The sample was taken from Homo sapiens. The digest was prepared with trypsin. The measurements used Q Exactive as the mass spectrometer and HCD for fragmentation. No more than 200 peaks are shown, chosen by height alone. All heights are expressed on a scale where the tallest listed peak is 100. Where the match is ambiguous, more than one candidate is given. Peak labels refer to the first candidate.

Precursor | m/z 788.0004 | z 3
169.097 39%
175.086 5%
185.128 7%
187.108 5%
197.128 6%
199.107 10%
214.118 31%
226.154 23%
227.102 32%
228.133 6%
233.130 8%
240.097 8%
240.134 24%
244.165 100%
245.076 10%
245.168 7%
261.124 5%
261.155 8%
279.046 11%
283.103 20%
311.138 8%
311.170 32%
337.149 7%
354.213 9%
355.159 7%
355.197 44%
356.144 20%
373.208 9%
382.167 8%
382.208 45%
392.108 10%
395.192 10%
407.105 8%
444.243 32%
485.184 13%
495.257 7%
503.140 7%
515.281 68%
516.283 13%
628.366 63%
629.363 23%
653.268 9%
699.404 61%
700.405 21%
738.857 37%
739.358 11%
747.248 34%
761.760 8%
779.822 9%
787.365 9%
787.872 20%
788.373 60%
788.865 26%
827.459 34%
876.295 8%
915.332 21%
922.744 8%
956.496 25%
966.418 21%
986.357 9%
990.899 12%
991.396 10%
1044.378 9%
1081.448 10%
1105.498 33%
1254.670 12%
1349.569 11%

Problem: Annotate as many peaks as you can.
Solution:
y2+ 244.165
y5+ 515.281
y6+ 628.366
y7+ 699.404
b5+ 382.208
y3-H2O+ 355.197
int. AP 169.097
y8+ 827.459
int. PEEEM[Oxidation]D 747.248
y10+ 1105.498
y4+ 444.243
b4+ 311.170
int. PE 227.102
b3+ 214.118
y9+ 956.496
int. AAP 240.134
y2-H2O+ 226.154
y7+ iso1 700.405
int. PEE 356.144
int. PEEE 485.184
y5+ iso1 516.283
y17++ 990.899
int. EC[Methylthio] 279.046
y12+ 1349.569
int. PE-CO 199.107
int. DE 245.076
y17++ iso1 991.396
int. PAPE 395.192
y3+ 373.208
a5+ 354.213
int. C[Methylthio]EQ 407.105
y2+ iso1 245.168
int. AL 185.128
y3++ 187.108

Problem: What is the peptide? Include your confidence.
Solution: AAAPAPEEEM[Oxidation]DEC[Methylthio]EQALAAEPK, 99%